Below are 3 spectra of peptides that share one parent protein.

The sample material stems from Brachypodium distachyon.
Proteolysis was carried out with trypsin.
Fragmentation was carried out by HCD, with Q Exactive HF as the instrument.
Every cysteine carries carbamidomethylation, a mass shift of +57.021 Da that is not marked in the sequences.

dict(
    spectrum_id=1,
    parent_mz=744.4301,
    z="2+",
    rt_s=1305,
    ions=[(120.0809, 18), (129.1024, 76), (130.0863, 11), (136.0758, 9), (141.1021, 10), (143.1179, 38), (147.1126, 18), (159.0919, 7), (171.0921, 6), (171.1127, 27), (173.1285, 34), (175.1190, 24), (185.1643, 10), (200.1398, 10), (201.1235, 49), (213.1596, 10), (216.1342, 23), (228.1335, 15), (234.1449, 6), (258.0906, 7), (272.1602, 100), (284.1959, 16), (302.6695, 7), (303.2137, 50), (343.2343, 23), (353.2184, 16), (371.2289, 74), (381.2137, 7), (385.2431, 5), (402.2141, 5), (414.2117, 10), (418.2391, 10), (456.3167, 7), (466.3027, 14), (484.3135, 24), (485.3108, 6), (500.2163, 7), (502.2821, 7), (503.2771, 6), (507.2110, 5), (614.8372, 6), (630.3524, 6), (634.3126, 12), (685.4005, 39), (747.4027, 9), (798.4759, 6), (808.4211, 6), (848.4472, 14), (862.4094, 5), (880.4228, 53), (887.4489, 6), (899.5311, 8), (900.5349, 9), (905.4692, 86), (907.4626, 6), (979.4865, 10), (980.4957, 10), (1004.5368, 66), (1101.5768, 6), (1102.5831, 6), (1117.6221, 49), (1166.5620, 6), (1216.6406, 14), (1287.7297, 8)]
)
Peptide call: SIAVIVGTITDDKR
Chance of being right: 0.99
Peak annotations:
- 272.16: b(3)
- 905.47: y(8)
- 371.23: b(4)
- 1004.54: y(9)
- 303.21: y(2)
- 201.12: b(2)
- 1117.62: y(10)
- 143.12: internal-AV-CO
- 173.13: a(2)
- 171.11: internal-AV
- 175.12: y(1)
- 484.31: b(5)
- 343.23: a(4)
- 353.22: b(4)-H2O
- 284.20: internal-IAV
- 848.45: y(7)
- 466.30: b(5)-H2O
- 634.31: y(5)
- 185.16: internal-VI-CO
- 213.16: internal-VI
- 418.24: y(3)
- 747.40: y(6)
- 1287.73: y(12)
- 456.32: a(5)

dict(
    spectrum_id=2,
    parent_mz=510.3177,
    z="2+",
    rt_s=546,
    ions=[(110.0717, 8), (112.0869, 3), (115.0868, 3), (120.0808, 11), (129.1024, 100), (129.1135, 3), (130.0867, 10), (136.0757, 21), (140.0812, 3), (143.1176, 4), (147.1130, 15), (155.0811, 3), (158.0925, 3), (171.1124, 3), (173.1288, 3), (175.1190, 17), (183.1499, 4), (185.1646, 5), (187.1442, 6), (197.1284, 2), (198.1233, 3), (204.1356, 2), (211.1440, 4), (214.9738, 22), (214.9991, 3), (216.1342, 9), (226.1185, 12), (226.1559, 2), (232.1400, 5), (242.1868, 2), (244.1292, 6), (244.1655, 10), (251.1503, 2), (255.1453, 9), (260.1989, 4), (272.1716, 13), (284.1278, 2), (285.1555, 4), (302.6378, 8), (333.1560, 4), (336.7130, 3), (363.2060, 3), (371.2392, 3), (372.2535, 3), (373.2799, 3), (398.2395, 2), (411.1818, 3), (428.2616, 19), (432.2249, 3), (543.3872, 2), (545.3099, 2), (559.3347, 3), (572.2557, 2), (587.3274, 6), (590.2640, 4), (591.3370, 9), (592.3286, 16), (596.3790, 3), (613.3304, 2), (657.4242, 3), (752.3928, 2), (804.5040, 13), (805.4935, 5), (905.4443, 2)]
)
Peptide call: SKFNAVILK
Chance of being right: 0.99
Peak annotations:
- 129.10: y(1)-H2O
- 428.26: b(8)-H2O^2+
- 147.11: y(1)
- 804.50: y(7)
- 120.08: imm F
- 130.09: y(1)-NH3
- 216.13: b(2)
- 260.20: y(2)
- 285.16: internal-NAV
- 333.16: internal-FNA
- 373.28: y(3)
- 198.12: b(2)-H2O
- 432.22: internal-FNAV
- 363.21: b(3)
- 657.42: y(6)
- 398.24: internal-NAVI
- 242.19: y(2)-H2O
- 543.39: y(5)

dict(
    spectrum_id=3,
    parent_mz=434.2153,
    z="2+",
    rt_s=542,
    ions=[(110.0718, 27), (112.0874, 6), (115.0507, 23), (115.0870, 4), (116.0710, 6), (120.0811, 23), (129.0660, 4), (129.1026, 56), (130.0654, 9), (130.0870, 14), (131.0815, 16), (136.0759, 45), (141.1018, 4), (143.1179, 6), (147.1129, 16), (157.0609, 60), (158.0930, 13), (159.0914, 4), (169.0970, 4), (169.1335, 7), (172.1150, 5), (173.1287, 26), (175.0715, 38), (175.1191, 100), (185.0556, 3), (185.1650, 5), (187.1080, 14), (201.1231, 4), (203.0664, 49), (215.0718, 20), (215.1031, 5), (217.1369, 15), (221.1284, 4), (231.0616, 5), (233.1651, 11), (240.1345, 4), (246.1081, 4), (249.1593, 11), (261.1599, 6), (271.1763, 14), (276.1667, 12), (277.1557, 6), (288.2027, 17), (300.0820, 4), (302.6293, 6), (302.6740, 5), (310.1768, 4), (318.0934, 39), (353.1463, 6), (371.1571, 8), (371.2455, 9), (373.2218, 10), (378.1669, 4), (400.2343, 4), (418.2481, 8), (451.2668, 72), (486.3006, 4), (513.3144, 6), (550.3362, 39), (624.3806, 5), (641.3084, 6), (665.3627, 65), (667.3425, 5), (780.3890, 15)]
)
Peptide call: SDDVYLR
Chance of being right: 0.99
Peak annotations:
- 175.12: y(1)
- 451.27: y(3)
- 665.36: y(5)
- 203.07: b(2)
- 136.08: imm Y
- 318.09: b(3)
- 550.34: y(4)
- 175.07: a(2)
- 288.20: y(2)
- 780.39: y(6)
- 187.11: internal-DV-CO
- 271.18: y(2)-NH3
- 158.09: y(1)-NH3
- 249.16: internal-YL-CO
- 112.09: imm R-NH3
- 277.16: internal-YL
- 215.10: internal-DV
- 231.06: internal-DD
- 300.08: b(3)-H2O
- 378.17: internal-DVY
- 185.06: b(2)-H2O

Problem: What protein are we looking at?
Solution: Large ribosomal subunit protein uL15/eL18 domain-containing protein (LOC100840309, I1HLM5).

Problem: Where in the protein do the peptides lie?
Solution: SDDVYLR (21-27), SKFNAVILK (42-50), SIAVIVGTITDDKR (78-91).

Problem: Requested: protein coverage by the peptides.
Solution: They cover 30 of 188 residues (16%).